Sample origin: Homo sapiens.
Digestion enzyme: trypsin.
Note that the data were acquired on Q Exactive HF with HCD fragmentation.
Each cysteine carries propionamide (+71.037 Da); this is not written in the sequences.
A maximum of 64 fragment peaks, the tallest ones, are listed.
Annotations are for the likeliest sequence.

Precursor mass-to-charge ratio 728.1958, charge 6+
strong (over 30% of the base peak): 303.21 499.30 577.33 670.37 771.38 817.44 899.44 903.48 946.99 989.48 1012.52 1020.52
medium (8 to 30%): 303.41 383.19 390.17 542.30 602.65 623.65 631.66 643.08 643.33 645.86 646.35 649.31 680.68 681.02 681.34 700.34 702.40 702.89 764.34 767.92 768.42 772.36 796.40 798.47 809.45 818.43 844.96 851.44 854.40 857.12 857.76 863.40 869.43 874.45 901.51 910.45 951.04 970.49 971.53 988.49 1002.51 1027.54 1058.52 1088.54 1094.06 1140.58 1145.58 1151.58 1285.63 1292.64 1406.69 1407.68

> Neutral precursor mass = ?
4363.131 Da, which is the difference m/z − 1.00728 multiplied by 6.

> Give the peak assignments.
y2 (303.21); y10^2 (577.33); y11^2 (645.86); y12^2 (702.40); y13^2 (767.92); y16^2 (903.48); y16^3 (602.65); y17^2 (946.99); y17^3 (631.66); y18^2 (1020.52); y18^3 (680.68); y19^2 (1094.06); y20^2 (1151.58); y23^3 (857.12); b5 (542.30); b6 (670.37); b7 (817.44); b8 (874.45); b9 (989.48); b10 (1088.54); b11 (1145.58); b12 (1292.64); b13 (1406.69); internal PAVD (383.19); internal PYE (390.17); y18^3 iso1 (681.02); y13^2 iso1 (768.42)

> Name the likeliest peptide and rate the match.
- RLQSGQFGDVGFNPYEPAVDFFSGDVMIHPVTNRPADKR 99%

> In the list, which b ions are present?
b5, b6, b7, b8, b9, b10, b11, b12 and b13.

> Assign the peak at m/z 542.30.
It is b5 at m/z 542.30: the first 5 residues (RLQSG), charge 1+.

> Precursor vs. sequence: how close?
Referenced to the computed m/z of 728.1945, the error is +1.8 ppm.